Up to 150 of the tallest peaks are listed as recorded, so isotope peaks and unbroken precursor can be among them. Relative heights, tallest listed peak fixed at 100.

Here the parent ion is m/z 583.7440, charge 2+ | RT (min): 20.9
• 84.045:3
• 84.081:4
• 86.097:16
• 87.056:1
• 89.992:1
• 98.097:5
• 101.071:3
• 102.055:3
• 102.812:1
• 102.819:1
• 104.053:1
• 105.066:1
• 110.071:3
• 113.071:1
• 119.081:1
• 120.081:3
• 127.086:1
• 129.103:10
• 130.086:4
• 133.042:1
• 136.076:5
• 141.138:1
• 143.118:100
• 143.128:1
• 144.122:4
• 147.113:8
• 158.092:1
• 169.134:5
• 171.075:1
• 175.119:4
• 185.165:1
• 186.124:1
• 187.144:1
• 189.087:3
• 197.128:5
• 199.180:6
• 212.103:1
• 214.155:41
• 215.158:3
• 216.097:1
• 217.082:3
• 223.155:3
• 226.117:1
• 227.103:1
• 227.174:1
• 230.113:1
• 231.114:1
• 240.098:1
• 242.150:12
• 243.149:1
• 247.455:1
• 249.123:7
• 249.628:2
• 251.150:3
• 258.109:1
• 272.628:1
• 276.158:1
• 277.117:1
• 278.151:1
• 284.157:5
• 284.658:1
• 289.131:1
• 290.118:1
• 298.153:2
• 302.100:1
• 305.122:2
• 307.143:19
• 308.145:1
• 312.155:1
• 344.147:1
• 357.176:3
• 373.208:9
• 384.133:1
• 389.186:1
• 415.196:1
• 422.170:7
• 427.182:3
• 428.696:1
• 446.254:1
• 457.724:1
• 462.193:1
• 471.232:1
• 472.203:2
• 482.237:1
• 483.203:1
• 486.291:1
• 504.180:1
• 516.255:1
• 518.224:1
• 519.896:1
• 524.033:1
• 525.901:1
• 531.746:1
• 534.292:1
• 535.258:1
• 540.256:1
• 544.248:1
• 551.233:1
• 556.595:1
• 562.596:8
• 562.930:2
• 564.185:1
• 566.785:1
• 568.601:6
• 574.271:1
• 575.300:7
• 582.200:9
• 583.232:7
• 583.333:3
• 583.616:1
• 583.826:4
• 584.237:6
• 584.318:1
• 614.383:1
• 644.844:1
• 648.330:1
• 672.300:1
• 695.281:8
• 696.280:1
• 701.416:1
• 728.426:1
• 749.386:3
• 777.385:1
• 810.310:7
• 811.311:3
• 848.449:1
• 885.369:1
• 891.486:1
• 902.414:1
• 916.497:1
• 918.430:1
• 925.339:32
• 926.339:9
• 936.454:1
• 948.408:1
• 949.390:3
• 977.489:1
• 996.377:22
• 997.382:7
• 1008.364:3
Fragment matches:
* 84.08 = imm. K-NH3
* 86.10 = imm. L/I
* 129.10 = y1-H2O
* 130.09 = y1-NH3
* 133.04 = imm. C(cam)
* 143.12 = a1
* 144.12 = a1 13C
* 147.11 = y1
* 214.16 = a2
* 215.16 = a2 13C
* 242.15 = b2
* 289.13 = y2-H2O
* 290.12 = y2-NH3
* 302.10 = int(ADD)
* 307.14 = y2
* 308.15 = y2 13C
* 344.15 = int(DDL)
* 357.18 = b3
* 422.17 = y3
* 472.20 = b4
* 564.19 = y4-H2O
* 695.28 = y5
* 696.28 = y5 13C
* 810.31 = y6
* 811.31 = y6 13C
* 925.34 = y7
* 926.34 = y7 13C
* 996.38 = y8
* 997.38 = y8 13C
Assignment: [Carbamidomethyl]-LADDLC[Carbamidomethyl]DC[Carbamidomethyl]K
Match confidence: strong, 85%
Not ruled out: something else [very weak, 15%]
Mods: carbamidomethylation on the N-terminus, carbamidomethylation on C6 and carbamidomethylation on C8
Mass error: -0.8 ppm
Explained intensity: 59%
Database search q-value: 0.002
From protein: Paramyosin (PSYICH_LOCUS13448, A0A9P0GES1)
Position in protein: 433-441
Organism: Psylliodes chrysocephalus
Order not fixed by the main ion series: L5-C6

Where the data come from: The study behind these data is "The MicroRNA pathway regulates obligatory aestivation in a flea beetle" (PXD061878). Derived from Psylliodes chrysocephalus. Conditions of this sample: material: whole body, adult females (pool of 4). Digest: trypsin. Fragment spectra were generated by HCD and measured on Q Exactive.